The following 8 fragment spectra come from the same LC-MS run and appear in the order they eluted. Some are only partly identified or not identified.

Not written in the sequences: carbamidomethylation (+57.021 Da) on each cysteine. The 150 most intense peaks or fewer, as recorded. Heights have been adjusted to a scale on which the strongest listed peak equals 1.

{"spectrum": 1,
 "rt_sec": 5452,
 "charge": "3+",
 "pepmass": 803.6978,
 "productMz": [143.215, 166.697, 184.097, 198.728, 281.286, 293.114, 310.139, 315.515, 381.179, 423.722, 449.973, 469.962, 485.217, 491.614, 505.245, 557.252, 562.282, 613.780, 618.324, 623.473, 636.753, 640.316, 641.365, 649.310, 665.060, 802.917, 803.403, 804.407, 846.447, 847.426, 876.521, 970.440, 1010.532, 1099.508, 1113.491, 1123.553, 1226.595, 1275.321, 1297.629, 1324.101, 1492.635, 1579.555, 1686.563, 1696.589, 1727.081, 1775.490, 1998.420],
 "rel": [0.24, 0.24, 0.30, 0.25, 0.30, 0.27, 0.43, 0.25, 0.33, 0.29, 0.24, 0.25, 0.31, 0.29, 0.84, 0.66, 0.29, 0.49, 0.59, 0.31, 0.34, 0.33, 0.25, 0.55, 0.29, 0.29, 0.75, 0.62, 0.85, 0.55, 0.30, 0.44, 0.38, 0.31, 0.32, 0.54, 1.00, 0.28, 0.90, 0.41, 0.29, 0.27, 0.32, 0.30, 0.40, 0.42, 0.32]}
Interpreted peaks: 846.447 is y6, 505.245 is y4, 618.324 is y5, 1123.553 is y9, 970.440 is b8, 485.217 is b4, 562.282 is y9^2+, 423.722 is y6^2+
Top candidate: EFHAVQEEEGEGGYK(+100.02)INM(+15.99)PK via the M+1 peak
Conf.: 40%
Other candidates: other, probability 60%

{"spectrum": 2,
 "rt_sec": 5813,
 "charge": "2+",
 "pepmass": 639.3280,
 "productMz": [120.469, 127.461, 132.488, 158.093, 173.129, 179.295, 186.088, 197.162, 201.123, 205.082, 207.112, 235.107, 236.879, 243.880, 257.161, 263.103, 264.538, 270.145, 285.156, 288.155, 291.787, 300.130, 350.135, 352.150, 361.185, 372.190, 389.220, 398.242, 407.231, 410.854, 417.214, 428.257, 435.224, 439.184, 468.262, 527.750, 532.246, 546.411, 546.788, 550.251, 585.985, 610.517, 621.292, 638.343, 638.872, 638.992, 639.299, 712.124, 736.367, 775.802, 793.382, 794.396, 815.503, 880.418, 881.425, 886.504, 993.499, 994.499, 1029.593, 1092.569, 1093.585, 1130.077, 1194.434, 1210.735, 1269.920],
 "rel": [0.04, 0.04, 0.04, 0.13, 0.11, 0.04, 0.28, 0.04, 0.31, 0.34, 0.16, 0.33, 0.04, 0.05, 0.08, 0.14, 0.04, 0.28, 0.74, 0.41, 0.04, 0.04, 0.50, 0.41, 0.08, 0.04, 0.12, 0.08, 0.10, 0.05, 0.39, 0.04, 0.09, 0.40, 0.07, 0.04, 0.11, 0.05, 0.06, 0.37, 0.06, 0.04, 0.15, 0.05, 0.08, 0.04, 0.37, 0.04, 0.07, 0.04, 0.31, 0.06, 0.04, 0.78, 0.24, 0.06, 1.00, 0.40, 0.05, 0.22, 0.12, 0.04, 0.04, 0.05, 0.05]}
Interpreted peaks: 993.499 is y8, 880.418 is y7, 285.156 is b3, 994.499 is y8 isotope, 793.382 is y6, 186.088 is b2, 881.425 is y7 isotope, 1092.569 is y9, 158.093 is a2, 398.242 is b4, 257.161 is a3, 361.185 is y3, 736.367 is y5, 546.788 is y9^2+
Top candidate: NAVLSGFK(+100.02)GER
Conf.: 90%
Elemental formula: C55H88N16O19; Backbone bonds with an ion: 6 of 10; From protein: Malate dehydrogenase, mitochondrial (MDH1, P17505)

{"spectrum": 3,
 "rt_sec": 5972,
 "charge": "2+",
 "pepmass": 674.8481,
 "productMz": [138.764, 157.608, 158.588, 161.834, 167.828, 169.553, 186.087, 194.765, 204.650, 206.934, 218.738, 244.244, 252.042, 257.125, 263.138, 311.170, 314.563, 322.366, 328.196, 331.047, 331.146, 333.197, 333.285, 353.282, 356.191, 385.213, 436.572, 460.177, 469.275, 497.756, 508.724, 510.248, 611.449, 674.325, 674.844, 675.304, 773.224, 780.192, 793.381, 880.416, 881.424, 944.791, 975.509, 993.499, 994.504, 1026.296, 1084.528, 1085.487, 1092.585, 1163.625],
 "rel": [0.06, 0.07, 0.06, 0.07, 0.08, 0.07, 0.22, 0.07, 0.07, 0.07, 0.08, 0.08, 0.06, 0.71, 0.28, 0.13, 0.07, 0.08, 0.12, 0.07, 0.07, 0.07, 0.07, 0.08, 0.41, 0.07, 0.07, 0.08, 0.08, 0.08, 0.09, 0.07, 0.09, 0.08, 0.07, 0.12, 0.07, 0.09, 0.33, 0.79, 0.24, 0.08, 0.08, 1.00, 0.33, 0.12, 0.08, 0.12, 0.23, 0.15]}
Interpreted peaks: 993.499 is y8, 880.416 is y7, 257.125 is b3, 356.191 is b4, 793.381 is y6, 994.504 is y8 isotope, 881.424 is y7 isotope, 186.087 is b2, 328.196 is a4, 469.275 is b5, 674.844 is precursor^2+
Top candidate: ANAVLSGFK(+100.02)GER
Conf.: 40%
Other candidates: other, probability 60%

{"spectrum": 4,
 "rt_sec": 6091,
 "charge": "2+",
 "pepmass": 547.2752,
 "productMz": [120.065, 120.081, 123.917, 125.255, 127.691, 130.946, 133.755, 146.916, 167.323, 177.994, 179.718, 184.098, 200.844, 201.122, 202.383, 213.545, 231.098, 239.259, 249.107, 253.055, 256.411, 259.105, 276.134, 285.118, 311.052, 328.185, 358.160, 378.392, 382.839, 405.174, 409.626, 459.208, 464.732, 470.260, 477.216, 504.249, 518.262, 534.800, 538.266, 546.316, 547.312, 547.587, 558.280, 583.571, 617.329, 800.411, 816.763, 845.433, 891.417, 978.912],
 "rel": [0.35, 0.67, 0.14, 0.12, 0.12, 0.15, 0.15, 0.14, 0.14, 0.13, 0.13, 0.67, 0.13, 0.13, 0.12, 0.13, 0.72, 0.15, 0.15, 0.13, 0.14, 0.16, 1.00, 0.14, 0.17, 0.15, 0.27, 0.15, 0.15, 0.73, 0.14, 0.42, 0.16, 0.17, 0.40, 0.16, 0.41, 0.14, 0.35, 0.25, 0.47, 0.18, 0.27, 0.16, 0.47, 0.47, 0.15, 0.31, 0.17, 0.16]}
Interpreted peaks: 276.134 is b2, 405.174 is b3, 231.098 is y2-18, 120.081 is immonium F, 617.329 is b5, 800.411 is y6-18, 459.208 is y3-18, 518.262 is b4, 477.216 is y3, 538.266 is precursor-18^2+, 120.065 is y1, 845.433 is b6, 358.160 is internal-K(+100.02)E, 558.280 is y4-18, 470.260 is internal-QEIV, 464.732 is y7-18^2+, 259.105 is b2-17, 328.185 is internal-VK(+100.02), 249.107 is y2
Top candidate: FQEIVK(+100.02)ET
Conf.: 90%
Elemental formula: C49H76N10O18; Backbone bonds with an ion: 6 of 7; From protein: Elongation factor 1-alpha (TEF1, P02994)

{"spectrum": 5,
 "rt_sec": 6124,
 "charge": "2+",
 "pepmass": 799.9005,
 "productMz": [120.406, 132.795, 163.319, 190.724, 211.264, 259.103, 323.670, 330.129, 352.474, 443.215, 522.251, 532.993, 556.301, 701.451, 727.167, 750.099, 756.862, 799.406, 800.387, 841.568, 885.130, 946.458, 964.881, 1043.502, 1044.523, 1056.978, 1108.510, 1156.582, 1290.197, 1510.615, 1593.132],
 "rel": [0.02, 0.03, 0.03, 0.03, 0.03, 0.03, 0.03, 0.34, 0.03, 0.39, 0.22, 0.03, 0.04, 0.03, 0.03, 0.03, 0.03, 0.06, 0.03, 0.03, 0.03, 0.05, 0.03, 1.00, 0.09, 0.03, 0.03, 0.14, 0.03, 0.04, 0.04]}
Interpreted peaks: 1043.502 is y10, 443.215 is b4, 330.129 is b3, 522.251 is y10^2+, 1156.582 is y11, 946.458 is y9, 556.301 is b5
Top candidate: DDVIIPPSVSNDEAK
Conf.: 90%
Elemental formula: C68H111N17O27; Backbone bonds with an ion: 4 of 14; From protein: Peroxiredoxin PRX1, mitochondrial (PRX1, P34227)

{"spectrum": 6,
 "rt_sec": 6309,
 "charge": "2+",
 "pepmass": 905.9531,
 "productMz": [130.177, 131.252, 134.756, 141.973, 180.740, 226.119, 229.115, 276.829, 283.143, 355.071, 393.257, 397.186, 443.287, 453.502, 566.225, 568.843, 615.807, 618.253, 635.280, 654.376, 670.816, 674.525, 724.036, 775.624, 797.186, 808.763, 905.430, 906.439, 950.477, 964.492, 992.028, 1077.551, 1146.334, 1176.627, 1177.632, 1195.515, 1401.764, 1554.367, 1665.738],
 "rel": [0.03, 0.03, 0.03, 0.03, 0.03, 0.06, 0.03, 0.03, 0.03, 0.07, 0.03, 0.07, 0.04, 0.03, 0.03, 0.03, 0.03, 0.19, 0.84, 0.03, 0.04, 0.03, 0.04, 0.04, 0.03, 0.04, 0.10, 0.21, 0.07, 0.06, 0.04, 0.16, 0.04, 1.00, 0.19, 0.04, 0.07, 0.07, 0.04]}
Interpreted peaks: 1176.627 is b9, 635.280 is y6, 1177.632 is b9 isotope, 618.253 is y6-17, 1077.551 is b8, 397.186 is internal-PQGN, 1401.764 is b11, 226.119 is internal-PQ, 964.492 is b7, 283.143 is internal-PQG
Top candidate: LIEQDK(+100.02)HLVPQGNGY
Conf.: 40%
Other candidates: other, probability 60%

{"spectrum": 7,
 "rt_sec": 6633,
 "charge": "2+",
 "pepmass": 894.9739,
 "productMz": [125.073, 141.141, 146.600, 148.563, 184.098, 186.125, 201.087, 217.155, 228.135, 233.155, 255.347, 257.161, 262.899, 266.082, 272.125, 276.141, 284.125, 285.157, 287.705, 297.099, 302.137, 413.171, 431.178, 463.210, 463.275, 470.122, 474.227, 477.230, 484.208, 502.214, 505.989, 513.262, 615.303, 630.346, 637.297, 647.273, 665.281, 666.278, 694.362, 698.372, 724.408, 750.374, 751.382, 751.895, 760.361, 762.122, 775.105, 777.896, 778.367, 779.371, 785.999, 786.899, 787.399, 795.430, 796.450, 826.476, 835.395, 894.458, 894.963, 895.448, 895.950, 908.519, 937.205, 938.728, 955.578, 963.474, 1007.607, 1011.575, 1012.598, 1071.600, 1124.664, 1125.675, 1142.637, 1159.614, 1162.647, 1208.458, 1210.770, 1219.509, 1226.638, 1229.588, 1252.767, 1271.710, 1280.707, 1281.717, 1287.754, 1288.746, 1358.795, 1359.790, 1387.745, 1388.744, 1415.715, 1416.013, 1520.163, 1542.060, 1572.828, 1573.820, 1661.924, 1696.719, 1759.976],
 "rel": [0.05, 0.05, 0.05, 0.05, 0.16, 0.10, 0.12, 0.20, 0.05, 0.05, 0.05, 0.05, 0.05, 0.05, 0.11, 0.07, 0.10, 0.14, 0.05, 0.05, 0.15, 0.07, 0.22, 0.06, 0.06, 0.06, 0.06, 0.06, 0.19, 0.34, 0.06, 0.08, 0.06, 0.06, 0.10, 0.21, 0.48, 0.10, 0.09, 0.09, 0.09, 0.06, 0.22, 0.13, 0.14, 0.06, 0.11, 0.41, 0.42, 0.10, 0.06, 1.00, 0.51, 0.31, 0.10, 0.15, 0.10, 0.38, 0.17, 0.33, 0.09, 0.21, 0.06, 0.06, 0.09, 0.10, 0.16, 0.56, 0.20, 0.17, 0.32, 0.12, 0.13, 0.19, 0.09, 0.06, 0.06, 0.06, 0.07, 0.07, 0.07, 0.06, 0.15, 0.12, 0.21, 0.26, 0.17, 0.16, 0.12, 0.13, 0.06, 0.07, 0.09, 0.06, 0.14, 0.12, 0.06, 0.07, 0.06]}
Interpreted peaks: 786.899 is b14^2+, 1011.575 is y9, 787.399 is b14^2+ isotope, 665.281 is b6, 778.367 is b7, 777.896 is b14-18^2+, 502.214 is b5, 1124.664 is y10, 1288.746 is y11 isotope, 431.178 is b4, 751.382 is b13^2+, 1287.754 is y11, 647.273 is b6-18, 217.155 is y2, 1159.614 is b11, 484.208 is b5-18, 1358.795 is y12, 1359.790 is y12 isotope, 302.137 is b3, 826.476 is y7, 285.157 is internal-NAV, 760.361 is b7-18, 201.087 is internal-AE, 1125.675 is y10 isotope, 272.125 is internal-AEA, 186.125 is internal-GK, 779.371 is b7 isotope, 284.125 is b3-18, 963.474 is b9, 666.278 is b6 isotope, 835.395 is b8, 694.362 is b12^2+, 413.171 is b4-18, 750.374 is a7, 630.346 is y5
Top candidate: ETAEAYLGKPVK(+100.02)NAVV
Conf.: 90%
Elemental formula: C80H129N19O27; Backbone bonds with an ion: 11 of 15; From protein: Import motor subunit, mitochondrial (SSC1, P0CS90)

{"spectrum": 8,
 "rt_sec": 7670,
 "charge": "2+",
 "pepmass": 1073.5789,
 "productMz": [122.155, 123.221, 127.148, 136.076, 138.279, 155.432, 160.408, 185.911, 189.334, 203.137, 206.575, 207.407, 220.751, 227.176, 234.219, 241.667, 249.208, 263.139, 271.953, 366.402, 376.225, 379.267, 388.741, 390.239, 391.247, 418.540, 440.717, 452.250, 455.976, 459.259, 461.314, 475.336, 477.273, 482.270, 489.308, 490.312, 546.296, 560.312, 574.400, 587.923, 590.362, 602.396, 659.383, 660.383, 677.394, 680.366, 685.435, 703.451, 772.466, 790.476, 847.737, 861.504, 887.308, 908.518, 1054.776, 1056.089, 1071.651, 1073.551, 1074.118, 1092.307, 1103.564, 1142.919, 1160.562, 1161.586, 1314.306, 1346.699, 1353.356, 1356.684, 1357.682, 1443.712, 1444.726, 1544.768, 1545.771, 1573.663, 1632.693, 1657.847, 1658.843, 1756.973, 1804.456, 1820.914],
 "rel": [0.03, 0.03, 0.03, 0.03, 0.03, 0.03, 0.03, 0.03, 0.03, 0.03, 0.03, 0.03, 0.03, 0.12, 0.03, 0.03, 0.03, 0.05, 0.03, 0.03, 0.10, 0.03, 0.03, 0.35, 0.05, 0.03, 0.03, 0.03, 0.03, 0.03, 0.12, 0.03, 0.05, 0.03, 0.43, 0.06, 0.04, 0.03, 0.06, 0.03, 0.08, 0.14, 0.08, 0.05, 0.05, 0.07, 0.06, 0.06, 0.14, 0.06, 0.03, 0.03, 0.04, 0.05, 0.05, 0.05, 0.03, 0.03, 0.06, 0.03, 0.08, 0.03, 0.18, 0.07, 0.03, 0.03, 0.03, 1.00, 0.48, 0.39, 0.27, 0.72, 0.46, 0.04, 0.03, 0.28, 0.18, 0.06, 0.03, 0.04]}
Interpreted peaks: 1356.684 is y11, 1544.768 is y13, 1357.682 is y11 isotope, 1545.771 is y13 isotope, 489.308 is b4, 1443.712 is y12, 390.239 is b3, 1657.847 is y14, 1444.726 is y12 isotope, 1658.843 is y14 isotope, 1160.562 is y9, 602.396 is b5, 772.466 is b7-18, 227.176 is b2, 461.314 is a4, 376.225 is internal-LYV, 680.366 is y5, 685.435 is b6-18, 574.400 is a5, 790.476 is b7, 490.312 is b4 isotope, 263.139 is internal-YV, 477.273 is internal-YVIT, 136.076 is immonium Y, 452.250 is y4
Top candidate: LLYVITSPVGPYYK(+100.02)TGFK
Conf.: 80%
Other candidates: LLYVITSPVGPYYKTGFK(+100.02), probability 5%
From protein: Branched-chain-amino-acid aminotransferase, mitochondrial (BAT1, P38891)

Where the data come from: The analysed material came from Saccharomyces cerevisiae. Mitoplast proteins acetone-precipitated, reduced, alkylated, trypsin-digested, oxidised with H2O2, C18 SPE; 5% kept for protein background, 95% enriched with anti-succinyllysine antibody resin; LC-MS/MS on LTQ Orbitrap Elite. The sample: material: mitochondria (mitoplasts); genotype: wild type; extract: anti-succinyllysine enrichment. Cleavage enzyme: trypsin. Mass spectrometer: LTQ Orbitrap Elite. Fragmentation method: HCD.